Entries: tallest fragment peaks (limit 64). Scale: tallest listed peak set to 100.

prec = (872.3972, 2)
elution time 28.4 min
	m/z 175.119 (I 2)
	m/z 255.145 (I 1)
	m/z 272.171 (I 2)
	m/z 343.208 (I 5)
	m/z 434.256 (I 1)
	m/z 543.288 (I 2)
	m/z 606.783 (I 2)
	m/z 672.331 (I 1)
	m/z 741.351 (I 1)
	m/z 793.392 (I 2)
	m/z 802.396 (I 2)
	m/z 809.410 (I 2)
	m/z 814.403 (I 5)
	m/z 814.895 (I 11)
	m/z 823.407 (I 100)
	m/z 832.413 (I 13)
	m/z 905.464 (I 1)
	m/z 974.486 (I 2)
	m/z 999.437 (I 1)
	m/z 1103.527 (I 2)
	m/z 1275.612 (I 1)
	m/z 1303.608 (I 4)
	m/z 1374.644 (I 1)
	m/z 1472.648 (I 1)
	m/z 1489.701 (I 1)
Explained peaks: 175.119: y1 +R, 272.171: y2 +P, 343.208: y3 +A, 543.288: y5 +AE, 672.331: y6 +E, 434.256: b1 +(+304.21)-E, 905.464: b5, 255.145: y2-17, 741.351: y7-98, 999.437: y9-98, 606.783: y11-98^2+, 974.486: b6-98, 1103.527: b7-98, 1303.608: b9-98, 1374.644: b10-98, 823.407: p-98^2+
First choice: (+304.21)-EGREES(+79.97)EAEAPR
ID confidence: firm
Other candidates: nothing close
Modifications: a TMTpro tag on the N-terminus and phosphorylation on S6; Chemical formula: C61[13C]7H112N19[15N]2O30P; Calculated mass: 1742.7797 Da; Precursor error: +0.1 ppm; Intensity explained: 77%; Bonds covered: 7 of 11; From protein: Nestin (NES, P48681); Protein's organism: Homo sapiens; Observed mass: 1742.780 Da; Residues the ladder does not order: G2-E5, A8-E9

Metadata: Material from Homo sapiens was analysed. The study builds a human iPSC-derived sensory neuron model of paclitaxel-induced axon degeneration and screens kinase inhibitors for neuroprotection, identifying STE20 kinases (MAP4K4, MINK1, TNIK) as targets. This dataset holds the 24 high-pH reversed-phase fractions of one TMTpro 18plex phosphoproteome multiplex, in which the compared conditions are mixed within each run. Sample details: run type: fraction series; extract: Fe-NTA phosphopeptide enrichment; fraction: 5. Protease used: trypsin. Spectra were acquired by HCD fragmentation; the instrument was Orbitrap Ascend.